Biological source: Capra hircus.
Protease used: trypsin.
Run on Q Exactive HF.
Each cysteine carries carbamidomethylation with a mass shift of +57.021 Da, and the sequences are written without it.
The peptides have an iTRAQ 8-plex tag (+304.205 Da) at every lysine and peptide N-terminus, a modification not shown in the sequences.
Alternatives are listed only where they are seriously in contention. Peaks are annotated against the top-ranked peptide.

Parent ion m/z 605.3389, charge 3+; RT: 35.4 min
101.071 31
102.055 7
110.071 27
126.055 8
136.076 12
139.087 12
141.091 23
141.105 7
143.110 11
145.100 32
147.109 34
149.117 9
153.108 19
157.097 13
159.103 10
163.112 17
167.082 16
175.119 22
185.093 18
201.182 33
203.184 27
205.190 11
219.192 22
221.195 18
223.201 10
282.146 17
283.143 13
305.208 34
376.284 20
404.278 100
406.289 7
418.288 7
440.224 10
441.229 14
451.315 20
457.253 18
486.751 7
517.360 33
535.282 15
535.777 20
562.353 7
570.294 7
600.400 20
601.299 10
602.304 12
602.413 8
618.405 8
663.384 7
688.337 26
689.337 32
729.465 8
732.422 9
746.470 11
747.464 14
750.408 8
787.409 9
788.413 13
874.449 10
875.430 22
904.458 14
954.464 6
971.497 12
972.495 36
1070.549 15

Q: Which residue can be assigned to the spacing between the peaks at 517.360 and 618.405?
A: That is a gap of 101.045, so it matches threonine (T) (residue mass 101.048).

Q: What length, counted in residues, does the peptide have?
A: It has 15 residues.

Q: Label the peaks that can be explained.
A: y1 +R 175.12, y4 +PGQ 457.25, y6 +GS 601.30, y7 +S 688.34, y8 +V 787.41, y9 +S 874.45, y10 +P 971.50, b1 +V 404.28, b2 +L 517.36, b3 +T 618.41, b4 +Q 746.47, y4-NH3 440.22, y10-NH3 954.46, b3-H2O 600.40, a1 376.28, PPS internal 282.15, Imm-Q 101.07

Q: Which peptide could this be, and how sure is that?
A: VLTQPPSVSGSPGQR (high, 99%)